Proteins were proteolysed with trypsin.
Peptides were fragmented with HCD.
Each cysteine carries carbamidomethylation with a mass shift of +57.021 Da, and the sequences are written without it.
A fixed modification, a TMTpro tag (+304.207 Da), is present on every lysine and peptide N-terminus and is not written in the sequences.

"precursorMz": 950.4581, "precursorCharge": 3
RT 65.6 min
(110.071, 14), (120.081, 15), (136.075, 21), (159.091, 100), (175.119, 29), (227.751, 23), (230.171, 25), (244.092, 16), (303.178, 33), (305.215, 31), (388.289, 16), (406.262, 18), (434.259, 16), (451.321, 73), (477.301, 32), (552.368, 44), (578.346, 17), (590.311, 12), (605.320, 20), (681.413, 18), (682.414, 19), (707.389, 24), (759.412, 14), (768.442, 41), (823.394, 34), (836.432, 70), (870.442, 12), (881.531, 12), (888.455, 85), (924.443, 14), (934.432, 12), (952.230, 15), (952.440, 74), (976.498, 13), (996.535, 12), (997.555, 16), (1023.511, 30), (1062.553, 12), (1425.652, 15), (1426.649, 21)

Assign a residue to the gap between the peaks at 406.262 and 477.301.
Taking the difference yields 71.039, in agreement with alanine (A), residue mass 71.037.

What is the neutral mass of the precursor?
Computed: 2848.352 Da. Method: (m/z − 1.00728) × 3.

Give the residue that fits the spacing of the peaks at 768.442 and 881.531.
The gap equals 113.089 and corresponds to leucine or isoleucine (L/I), which has a residue mass of 113.084.

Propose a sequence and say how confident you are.
TATEEWGTEDWNEDLSETK (confidence 0.99)

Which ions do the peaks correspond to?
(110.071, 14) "n/a", (120.081, 15) "n/a", (136.075, 21) "n/a", (159.091, 100) "Imm-W", (175.119, 29) "n/a", (227.751, 23) "n/a", (230.171, 25) "n/a", (244.092, 16) "internal NE", (303.178, 33) "n/a", (305.215, 31) "intact tag", (388.289, 16) "n/a", (406.262, 18) "b1", (434.259, 16) "n/a", (451.321, 73) "y1", (477.301, 32) "b2", (552.368, 44) "y2", (578.346, 17) "b3", (590.311, 12) "n/a", (605.320, 20) "n/a", (681.413, 18) "y3", (682.414, 19) "n/a", (707.389, 24) "b4", (759.412, 14) "n/a", (768.442, 41) "y4", (823.394, 34) "n/a", (836.432, 70) "b5", (870.442, 12) "n/a", (881.531, 12) "y5", (888.455, 85) "n/a", (924.443, 14) "n/a", (934.432, 12) "n/a", (952.230, 15) "n/a", (952.440, 74) "n/a", (976.498, 13) "n/a", (996.535, 12) "n/a", (997.555, 16) "n/a", (1023.511, 30) "n/a", (1062.553, 12) "n/a", (1425.652, 15) "n/a", (1426.649, 21) "n/a"

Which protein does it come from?
Ubiquitin-associated protein 2-like (UBAP2L, Q14157), residues 239 to 257.

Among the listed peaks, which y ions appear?
y1, y2, y3, y4 and y5.